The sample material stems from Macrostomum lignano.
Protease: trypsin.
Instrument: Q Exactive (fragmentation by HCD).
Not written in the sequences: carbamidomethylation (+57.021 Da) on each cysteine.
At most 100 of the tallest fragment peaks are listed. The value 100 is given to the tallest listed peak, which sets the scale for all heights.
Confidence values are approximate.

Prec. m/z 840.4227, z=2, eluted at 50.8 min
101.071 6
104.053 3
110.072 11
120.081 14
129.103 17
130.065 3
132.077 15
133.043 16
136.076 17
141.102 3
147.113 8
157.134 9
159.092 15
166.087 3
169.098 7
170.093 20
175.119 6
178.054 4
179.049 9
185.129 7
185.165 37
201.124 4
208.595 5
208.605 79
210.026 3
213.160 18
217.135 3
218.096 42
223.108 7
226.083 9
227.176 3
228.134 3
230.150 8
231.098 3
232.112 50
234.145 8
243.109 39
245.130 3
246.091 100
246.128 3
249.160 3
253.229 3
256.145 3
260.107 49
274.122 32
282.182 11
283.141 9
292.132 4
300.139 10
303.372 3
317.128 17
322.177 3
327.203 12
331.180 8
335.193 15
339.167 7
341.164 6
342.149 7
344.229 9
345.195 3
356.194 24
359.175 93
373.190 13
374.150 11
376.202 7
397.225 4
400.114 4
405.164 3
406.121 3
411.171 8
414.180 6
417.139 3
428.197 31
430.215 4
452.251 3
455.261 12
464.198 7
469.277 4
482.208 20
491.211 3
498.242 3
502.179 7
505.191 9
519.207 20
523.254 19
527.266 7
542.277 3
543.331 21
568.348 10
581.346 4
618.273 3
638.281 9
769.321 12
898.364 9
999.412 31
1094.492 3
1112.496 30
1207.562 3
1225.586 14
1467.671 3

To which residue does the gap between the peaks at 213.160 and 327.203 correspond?
Here the gap is 114.043, a match for asparagine (N) with its residue mass of 114.043.

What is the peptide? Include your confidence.
VINQLLTEMDGMTSK [high, 99%]

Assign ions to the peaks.
* 101.071 = imm Q
* 104.053 = imm M
* 129.103 = y1-H2O
* 147.113 = y1
* 185.165 = a2
* 213.160 = b2
* 234.145 = y2
* 327.203 = b3
* 335.193 = y3
* 455.261 = b4
* 523.254 = y5
* 568.348 = b5
* 638.281 = y6
* 769.321 = y7
* 898.364 = y8
* 999.412 = y9
* 1094.492 = y10-H2O
* 1112.496 = y10
* 1207.562 = y11-H2O
* 1225.586 = y11
* 1467.671 = y13

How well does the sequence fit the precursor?
The m/z calculates to 840.4208, so the error is +2.3 ppm.

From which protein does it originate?
vesicle-fusing ATPase (A0A1I8IKM7), residues 1303 to 1317 (other genes whose proteins hold it: 2).

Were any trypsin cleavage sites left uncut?
There are none.

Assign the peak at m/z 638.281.
Ion: y6. m/z: 638.281. Corresponds to the last 6 residues (DGMTSK), charge 1+.